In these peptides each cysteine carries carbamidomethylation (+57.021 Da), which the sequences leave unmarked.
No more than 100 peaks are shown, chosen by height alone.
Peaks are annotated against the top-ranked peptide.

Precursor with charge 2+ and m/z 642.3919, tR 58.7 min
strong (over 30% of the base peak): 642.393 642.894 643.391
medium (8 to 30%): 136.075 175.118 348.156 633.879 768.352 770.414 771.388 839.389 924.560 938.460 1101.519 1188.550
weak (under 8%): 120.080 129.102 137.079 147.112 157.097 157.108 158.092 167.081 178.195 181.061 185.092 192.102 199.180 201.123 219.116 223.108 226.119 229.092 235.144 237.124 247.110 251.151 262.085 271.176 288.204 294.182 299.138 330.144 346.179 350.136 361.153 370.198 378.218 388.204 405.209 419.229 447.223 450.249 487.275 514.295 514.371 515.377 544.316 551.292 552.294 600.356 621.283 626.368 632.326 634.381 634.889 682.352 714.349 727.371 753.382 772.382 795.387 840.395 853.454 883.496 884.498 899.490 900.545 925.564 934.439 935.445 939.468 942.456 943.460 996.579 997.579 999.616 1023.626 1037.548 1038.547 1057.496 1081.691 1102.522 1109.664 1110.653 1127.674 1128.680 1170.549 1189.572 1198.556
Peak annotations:
157.108	y1-H2O
158.092	y1-NH3
175.118	y1
271.176	y2-NH3
288.204	y2
514.371	y4
515.377	y4 isotope
633.879	parent-NH3++
634.381	parent-NH3++ isotope
642.393	parent++
642.894	parent++ isotope
643.391	parent++ 2nd isotope
753.382	b7-NH3
770.414	b7
883.496	b8
884.498	b8 isotope
900.545	y8
996.579	b9
997.579	b9 isotope
999.616	y9
1109.664	b10
1110.653	y10-NH3
1127.674	y10
1128.680	y10 isotope
Proposed peptide: RQVIASDLIIR - 99%
Chemical formula: C56H102N18O16 | Intensity explained: 52% | From protein: Low-density lipoprotein receptor-related protein 2 (LRP2, P98164) | Residues: 1633-1643 | Observed mass: 1282.769 Da

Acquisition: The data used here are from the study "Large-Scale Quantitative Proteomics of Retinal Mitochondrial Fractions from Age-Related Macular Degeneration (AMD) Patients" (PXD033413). Source organism: Homo sapiens. Sample details: material: retinal pigment epithelium, organelle-enriched fraction; clinical group: early AMD (Minnesota Grading System stage 2). Digestion of the proteins employed trypsin. MS used: Orbitrap Fusion Lumos.